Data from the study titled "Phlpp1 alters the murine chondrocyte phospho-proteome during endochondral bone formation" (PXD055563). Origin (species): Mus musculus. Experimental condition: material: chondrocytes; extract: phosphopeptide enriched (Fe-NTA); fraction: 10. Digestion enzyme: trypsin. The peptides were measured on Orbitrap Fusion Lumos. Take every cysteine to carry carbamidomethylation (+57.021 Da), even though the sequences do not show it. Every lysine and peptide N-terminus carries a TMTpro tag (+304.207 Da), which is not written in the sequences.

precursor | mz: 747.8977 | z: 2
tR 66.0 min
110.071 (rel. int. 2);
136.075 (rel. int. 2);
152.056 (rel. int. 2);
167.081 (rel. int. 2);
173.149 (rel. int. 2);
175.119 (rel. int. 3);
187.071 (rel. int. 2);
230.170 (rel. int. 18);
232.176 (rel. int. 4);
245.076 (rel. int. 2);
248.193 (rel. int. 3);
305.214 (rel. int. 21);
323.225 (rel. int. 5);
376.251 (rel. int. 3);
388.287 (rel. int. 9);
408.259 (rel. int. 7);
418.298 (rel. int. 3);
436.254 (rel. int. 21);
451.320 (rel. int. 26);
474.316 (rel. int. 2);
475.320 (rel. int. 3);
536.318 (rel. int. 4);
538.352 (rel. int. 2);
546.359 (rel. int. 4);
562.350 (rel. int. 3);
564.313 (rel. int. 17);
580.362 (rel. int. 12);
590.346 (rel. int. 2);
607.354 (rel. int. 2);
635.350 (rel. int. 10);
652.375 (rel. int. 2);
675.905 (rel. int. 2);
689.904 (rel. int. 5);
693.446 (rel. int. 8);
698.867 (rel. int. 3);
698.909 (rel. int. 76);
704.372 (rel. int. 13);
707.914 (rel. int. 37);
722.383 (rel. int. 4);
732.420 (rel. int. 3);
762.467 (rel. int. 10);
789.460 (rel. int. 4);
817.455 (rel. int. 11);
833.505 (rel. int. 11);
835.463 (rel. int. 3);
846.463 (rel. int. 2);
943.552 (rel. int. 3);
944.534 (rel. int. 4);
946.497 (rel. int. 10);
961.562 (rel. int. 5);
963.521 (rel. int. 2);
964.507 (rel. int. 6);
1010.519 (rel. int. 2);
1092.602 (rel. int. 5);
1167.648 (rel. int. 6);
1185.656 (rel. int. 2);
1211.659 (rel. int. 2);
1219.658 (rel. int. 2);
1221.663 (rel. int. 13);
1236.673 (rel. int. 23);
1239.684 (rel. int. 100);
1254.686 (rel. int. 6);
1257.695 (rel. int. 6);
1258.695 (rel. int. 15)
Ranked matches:
- MQAS(ph)IEK: firm, 99%
PTMs: phosphorylation on S4
Theoretical neutral mass: 1493.7810 Da
Precursor error: -0.1 ppm
Matched intensity: 44%
From protein: Nucleophosmin (Npm1, Q61937)
Residues: 249-255
Organism: Mus musculus
Residues whose order the peaks leave open: none
Labelled peaks:
110.071 (rel. int. 2) unknown;
136.075 (rel. int. 2) unknown;
152.056 (rel. int. 2) unknown;
167.081 (rel. int. 2) unknown;
173.149 (rel. int. 2) unknown;
175.119 (rel. int. 3) unknown;
187.071 (rel. int. 2) unknown;
230.170 (rel. int. 18) unknown;
232.176 (rel. int. 4) unknown;
245.076 (rel. int. 2) unknown;
248.193 (rel. int. 3) unknown;
305.214 (rel. int. 21) cleaved tag;
323.225 (rel. int. 5) unknown;
376.251 (rel. int. 3) unknown;
388.287 (rel. int. 9) unknown;
408.259 (rel. int. 7) a(1);
418.298 (rel. int. 3) unknown;
436.254 (rel. int. 21) b(1);
451.320 (rel. int. 26) y(1);
474.316 (rel. int. 2) unknown;
475.320 (rel. int. 3) unknown;
536.318 (rel. int. 4) a(2);
538.352 (rel. int. 2) unknown;
546.359 (rel. int. 4) unknown;
562.350 (rel. int. 3) y(2)-H2O;
564.313 (rel. int. 17) b(2);
580.362 (rel. int. 12) y(2);
590.346 (rel. int. 2) unknown;
607.354 (rel. int. 2) a(3);
635.350 (rel. int. 10) b(3);
652.375 (rel. int. 2) unknown;
675.905 (rel. int. 2) unknown;
689.904 (rel. int. 5) unknown;
693.446 (rel. int. 8) y(3);
698.867 (rel. int. 3) unknown;
698.909 (rel. int. 76) prec-H3PO4++;
704.372 (rel. int. 13) b(4)-H3PO4;
707.914 (rel. int. 37) unknown;
722.383 (rel. int. 4) unknown;
732.420 (rel. int. 3) unknown;
762.467 (rel. int. 10) y(4)-H3PO4;
789.460 (rel. int. 4) unknown;
817.455 (rel. int. 11) b(5)-H3PO4;
833.505 (rel. int. 11) y(5)-H3PO4;
835.463 (rel. int. 3) unknown;
846.463 (rel. int. 2) unknown;
943.552 (rel. int. 3) unknown;
944.534 (rel. int. 4) unknown;
946.497 (rel. int. 10) b(6)-H3PO4;
961.562 (rel. int. 5) y(6)-H3PO4;
963.521 (rel. int. 2) unknown;
964.507 (rel. int. 6) unknown;
1010.519 (rel. int. 2) unknown;
1092.602 (rel. int. 5) unknown;
1167.648 (rel. int. 6) unknown;
1185.656 (rel. int. 2) unknown;
1211.659 (rel. int. 2) unknown;
1219.658 (rel. int. 2) unknown;
1221.663 (rel. int. 13) unknown;
1236.673 (rel. int. 23) unknown;
1239.684 (rel. int. 100) unknown;
1254.686 (rel. int. 6) unknown;
1257.695 (rel. int. 6) unknown;
1258.695 (rel. int. 15) unknown